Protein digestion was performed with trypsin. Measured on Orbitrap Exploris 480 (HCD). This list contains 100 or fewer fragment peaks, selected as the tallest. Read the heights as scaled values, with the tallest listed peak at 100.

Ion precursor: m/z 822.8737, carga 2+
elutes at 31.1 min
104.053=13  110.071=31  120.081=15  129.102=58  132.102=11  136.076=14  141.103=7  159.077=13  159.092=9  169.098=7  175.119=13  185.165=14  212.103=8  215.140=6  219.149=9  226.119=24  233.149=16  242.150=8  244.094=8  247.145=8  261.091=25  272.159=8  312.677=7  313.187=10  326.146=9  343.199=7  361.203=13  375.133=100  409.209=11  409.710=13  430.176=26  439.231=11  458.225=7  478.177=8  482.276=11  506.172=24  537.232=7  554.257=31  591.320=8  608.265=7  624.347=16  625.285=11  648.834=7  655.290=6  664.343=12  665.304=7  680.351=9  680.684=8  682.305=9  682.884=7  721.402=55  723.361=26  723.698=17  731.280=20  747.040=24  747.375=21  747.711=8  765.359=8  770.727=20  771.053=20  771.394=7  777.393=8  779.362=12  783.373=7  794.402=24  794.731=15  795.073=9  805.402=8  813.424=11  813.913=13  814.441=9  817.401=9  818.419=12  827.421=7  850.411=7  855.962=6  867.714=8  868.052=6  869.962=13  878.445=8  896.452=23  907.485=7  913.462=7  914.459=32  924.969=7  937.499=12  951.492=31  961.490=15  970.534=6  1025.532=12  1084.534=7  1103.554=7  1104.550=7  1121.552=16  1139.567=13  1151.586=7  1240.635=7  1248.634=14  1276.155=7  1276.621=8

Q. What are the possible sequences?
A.
  MENMPQPNNLDAGTI: firm, 99%

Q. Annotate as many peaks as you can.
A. immonium M at 104.053; y1 at 132.102; y2-H2O at 215.140; y2 at 233.149; int. DAG at 244.094; b2 at 261.091; y3-H2O at 272.159; int. PNN at 326.146; y4-H2O at 343.199; y4 at 361.203; b3 at 375.133; int. PNNL at 439.231; y5-H2O at 458.225; a4 at 478.177; b4 at 506.172; int. PNNLD at 554.257; int. PQPNNL at 664.343; b6 at 731.280; y8 at 817.401; y9-H2O at 896.452; y9 at 914.459; y11-H2O at 1121.552; y11 at 1139.567

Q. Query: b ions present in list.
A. b2, b3, b4 and b6.

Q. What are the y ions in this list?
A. y1, y2, y4, y8, y9 and y11.

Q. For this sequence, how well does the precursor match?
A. The mass error is +2.7 ppm, as the calculated m/z is 822.8714.

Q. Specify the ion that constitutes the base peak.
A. You are looking at b3 at m/z 375.133, which corresponds to the first 3 residues (MEN), charge 1+.